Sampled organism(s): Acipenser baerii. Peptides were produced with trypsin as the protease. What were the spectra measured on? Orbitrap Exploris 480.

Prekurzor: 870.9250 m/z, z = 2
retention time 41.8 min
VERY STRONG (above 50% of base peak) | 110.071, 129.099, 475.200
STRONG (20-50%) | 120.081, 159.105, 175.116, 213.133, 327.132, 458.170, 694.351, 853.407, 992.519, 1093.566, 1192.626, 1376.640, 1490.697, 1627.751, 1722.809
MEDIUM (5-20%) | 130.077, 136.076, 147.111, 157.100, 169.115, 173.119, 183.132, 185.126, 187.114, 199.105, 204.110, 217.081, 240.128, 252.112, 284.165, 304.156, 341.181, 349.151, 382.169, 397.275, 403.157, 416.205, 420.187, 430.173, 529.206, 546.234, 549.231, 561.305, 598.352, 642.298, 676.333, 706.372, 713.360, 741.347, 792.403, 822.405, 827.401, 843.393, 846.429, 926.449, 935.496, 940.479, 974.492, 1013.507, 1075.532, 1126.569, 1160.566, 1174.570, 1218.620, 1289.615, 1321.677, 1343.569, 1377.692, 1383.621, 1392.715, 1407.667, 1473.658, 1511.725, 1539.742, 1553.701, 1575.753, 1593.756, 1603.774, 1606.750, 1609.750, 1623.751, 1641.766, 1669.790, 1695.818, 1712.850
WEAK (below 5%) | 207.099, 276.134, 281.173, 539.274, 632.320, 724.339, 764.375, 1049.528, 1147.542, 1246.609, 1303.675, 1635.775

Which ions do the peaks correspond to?
immonium F: 120.081
immonium Y: 136.076
b3: 349.151
b4-NH3: 403.157
b4: 420.187
b5: 549.231
y6: 694.351
y7: 822.405
y8: 935.496
y9: 992.519
y10: 1093.566
y11: 1192.626
y12-H2O: 1303.675
y12: 1321.677
y13: 1392.715

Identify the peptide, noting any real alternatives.
- NSFAEVTGLQPGTTYR	90%

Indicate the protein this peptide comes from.
Fibronectin (EOD39_11461, A0A662YS68, Acipenser ruthenus), residues 904 to 919; it is shared, with other genes numbering 1.

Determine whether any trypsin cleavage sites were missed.
Zero.

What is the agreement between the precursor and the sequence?
With a calculated m/z of 870.9312, the error comes to -7.1 ppm.